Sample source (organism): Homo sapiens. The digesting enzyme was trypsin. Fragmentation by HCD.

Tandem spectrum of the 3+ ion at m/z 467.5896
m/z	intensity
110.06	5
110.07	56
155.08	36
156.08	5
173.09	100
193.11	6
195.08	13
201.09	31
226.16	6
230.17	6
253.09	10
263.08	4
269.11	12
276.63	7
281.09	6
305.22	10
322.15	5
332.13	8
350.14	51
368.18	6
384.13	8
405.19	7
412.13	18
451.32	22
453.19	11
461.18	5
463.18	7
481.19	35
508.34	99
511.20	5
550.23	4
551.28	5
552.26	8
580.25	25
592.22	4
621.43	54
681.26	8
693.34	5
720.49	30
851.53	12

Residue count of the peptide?
10 residues in total.

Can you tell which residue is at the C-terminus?
Lysine, K.

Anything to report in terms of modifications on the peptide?
Yes, list a TMTpro tag on K10.

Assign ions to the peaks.
| m/z | ion |
|---|---|
| 451.32 | y1 |
| 226.16 | y1^2 |
| 508.34 | y2 |
| 621.43 | y3 |
| 720.49 | y4 |
| 851.53 | y5 |
| 201.09 | b2 |
| 550.23 | b5 |
| 681.26 | b6 |
| 332.13 | b6-H2O^2 |
| 173.09 | a2 |
| 253.09 | internal DH |
| 269.11 | internal HM |
| 350.14 | internal PDH |
| 368.18 | internal HMV |
| 384.13 | internal DHM |
| 481.19 | internal PDHM |
| 580.25 | internal PDHMV |
| 693.34 | internal PDHMVL |
| 110.07 | H immonium |
| 305.22 | tag ion |

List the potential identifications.
AEPDHMVLGK(tmtpro)
Chance of being right: 0.99

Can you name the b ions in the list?
b2, b5 and b6.

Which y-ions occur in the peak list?
y1, y2, y3, y4 and y5.

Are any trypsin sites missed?
Missed sites: 0.